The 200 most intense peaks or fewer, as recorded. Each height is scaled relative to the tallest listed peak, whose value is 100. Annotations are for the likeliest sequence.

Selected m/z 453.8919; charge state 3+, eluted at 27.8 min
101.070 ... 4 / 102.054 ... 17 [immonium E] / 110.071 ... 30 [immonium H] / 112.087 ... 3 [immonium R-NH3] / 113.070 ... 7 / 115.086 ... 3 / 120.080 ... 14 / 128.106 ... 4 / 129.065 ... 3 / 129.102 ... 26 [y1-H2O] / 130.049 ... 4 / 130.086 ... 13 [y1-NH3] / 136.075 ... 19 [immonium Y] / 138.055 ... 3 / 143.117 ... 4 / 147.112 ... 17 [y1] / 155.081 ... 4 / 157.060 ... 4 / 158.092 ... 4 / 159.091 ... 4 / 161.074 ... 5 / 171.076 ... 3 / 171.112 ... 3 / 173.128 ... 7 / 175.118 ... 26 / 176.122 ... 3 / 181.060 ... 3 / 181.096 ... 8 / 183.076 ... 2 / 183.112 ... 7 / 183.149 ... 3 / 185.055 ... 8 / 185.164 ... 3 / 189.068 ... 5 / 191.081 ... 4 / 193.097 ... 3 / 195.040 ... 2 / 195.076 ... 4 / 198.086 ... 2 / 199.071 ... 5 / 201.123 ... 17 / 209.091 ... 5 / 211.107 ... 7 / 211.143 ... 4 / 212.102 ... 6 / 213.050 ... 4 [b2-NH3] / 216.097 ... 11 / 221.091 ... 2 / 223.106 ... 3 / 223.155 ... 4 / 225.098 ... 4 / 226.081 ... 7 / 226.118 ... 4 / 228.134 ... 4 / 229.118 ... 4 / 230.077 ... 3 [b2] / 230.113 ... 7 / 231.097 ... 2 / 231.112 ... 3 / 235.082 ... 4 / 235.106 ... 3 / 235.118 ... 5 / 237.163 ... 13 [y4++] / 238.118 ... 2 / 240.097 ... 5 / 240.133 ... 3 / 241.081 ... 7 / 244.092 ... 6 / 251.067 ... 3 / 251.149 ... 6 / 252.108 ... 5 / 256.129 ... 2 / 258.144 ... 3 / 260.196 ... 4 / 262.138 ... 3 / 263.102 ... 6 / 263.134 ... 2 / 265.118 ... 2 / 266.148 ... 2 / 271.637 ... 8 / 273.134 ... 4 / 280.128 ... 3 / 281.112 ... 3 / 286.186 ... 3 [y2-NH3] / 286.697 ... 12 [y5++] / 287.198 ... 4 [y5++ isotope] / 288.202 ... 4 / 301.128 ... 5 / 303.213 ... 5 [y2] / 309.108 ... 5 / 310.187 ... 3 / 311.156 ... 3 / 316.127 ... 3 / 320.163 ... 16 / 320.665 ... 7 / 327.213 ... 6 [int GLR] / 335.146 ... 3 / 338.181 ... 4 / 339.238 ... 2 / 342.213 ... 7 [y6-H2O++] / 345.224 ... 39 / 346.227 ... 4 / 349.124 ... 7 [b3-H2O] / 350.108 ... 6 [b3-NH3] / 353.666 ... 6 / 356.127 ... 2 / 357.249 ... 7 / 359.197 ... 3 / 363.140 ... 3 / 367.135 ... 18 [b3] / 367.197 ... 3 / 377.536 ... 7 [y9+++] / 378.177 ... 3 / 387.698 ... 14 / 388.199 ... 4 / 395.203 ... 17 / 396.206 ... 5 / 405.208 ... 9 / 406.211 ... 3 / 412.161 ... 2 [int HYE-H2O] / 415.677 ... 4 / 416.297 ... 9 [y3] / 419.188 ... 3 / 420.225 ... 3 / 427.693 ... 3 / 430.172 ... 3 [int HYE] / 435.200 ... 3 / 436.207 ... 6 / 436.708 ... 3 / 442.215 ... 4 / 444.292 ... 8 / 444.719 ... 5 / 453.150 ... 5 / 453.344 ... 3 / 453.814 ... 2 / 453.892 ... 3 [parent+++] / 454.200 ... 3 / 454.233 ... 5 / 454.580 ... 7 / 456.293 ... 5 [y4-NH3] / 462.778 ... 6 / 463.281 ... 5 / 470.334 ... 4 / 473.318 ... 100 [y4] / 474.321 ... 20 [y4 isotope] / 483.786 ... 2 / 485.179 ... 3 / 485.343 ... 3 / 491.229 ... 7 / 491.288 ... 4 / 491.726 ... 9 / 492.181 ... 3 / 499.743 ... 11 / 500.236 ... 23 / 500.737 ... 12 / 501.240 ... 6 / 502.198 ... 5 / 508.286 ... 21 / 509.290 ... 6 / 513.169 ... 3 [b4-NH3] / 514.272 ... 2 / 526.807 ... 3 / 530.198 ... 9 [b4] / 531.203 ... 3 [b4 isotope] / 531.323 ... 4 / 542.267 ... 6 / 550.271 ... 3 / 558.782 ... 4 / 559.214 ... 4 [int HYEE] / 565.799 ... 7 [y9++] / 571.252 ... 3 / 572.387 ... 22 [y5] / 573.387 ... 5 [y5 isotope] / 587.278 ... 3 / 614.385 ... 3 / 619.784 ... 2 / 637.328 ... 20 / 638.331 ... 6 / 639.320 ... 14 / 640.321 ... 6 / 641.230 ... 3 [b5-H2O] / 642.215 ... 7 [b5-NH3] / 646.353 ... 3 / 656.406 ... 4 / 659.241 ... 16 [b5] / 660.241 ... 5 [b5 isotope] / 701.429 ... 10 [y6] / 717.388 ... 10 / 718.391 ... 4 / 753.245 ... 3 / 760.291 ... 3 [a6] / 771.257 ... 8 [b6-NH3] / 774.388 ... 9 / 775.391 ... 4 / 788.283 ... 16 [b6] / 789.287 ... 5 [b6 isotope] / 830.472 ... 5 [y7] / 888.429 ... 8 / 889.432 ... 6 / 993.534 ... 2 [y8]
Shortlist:
  DNHYEEVGLRK 99%
Modifications: none; Chemical formula: C58H90N18O20; Monoisotopic mass: 1358.6579 Da; Precursor error: -2.9 ppm; Intensity explained: 37%; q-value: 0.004

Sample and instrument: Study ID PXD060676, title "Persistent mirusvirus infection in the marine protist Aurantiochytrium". Sample conditions: organism: Aurantiochytrium limacinum; strain: ATCC MYA-1381. Proteolytic enzyme: trypsin. MS instrument: Orbitrap Fusion Lumos | fragmentation: HCD.